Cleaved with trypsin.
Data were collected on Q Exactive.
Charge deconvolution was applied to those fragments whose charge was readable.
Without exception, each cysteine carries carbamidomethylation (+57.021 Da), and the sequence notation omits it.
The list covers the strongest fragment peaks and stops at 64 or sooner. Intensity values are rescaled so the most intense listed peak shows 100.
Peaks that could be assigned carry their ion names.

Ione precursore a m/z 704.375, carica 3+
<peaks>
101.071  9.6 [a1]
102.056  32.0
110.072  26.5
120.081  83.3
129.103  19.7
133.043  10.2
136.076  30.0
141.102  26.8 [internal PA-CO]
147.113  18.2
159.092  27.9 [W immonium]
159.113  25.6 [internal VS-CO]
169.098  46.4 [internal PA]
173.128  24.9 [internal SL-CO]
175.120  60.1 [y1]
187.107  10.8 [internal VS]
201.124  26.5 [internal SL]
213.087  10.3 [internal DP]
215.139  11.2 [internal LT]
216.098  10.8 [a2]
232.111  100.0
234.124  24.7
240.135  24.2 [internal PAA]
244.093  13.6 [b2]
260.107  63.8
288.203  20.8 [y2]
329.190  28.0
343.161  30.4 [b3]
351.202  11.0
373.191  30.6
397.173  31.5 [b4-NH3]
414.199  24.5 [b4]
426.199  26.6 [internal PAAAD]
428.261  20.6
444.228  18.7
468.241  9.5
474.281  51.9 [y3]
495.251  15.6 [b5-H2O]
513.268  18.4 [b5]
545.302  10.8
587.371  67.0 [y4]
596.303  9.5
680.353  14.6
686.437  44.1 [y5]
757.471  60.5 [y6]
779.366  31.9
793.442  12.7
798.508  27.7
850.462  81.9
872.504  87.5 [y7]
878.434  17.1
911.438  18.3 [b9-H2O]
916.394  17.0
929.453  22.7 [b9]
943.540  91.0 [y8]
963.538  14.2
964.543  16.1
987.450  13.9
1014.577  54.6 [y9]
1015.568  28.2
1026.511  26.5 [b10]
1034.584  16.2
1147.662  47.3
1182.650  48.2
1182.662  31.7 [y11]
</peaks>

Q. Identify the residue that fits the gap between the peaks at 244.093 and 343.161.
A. The distance between the peaks is 99.068, which fits the residue mass of valine (V), 99.068.

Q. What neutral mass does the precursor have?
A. The m/z less the proton mass (1.00728), all multiplied by 3, is 2110.103 Da.

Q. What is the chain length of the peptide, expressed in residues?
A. Number of residues: 20.

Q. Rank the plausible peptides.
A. {"QDVAVSLTDPAAADAVLWLR": "99%"}

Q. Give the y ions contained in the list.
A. y1, y2, y3, y4, y5, y6, y7, y8, y9 and y11.